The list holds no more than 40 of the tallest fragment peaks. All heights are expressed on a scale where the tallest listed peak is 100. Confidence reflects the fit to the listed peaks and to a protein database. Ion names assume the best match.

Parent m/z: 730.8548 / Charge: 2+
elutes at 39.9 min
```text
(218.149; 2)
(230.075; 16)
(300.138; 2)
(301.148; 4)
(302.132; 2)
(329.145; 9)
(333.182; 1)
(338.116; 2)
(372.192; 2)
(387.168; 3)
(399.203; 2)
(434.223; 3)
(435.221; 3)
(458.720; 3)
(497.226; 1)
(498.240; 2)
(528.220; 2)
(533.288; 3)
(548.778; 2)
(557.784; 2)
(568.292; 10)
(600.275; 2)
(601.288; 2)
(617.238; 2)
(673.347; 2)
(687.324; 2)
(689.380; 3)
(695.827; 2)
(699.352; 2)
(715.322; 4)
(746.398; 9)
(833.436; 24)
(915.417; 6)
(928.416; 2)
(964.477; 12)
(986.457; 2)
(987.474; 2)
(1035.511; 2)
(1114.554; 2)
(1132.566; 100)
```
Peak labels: 218.15 (y2), 230.08 (b2), 300.14 (internal PAM), 301.15 (a3), 329.15 (b3), 333.18 (y3), 387.17 (internal PAMS), 399.20 (internal VPAM), 434.22 (y4), 497.23 (b5), 533.29 (y5), 557.78 (y12-18^2+), 673.35 (y14^2+), 689.38 (y7), 746.40 (y8), 833.44 (y9), 928.42 (b10), 964.48 (y10), 1035.51 (y11), 1114.55 (y12-18), 1132.57 (y12)
ID: DNVPAMSGGVVTDAK
Assignment confidence: 99%
Chemical formula: C60H101N17O23S
Theoretical neutral mass: 1459.6977 Da
Share of listed intensity explained: 80%
Bonds covered: 12 of 14
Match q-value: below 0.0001
Residues the ladder does not order: G9-V10, A14-K15

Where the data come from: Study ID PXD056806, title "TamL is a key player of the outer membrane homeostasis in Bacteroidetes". The biological material was derived from Flavobacterium johnsoniae. The sample: medium: CYE medium. The protease here was trypsin. Instrument = timsTOF Pro.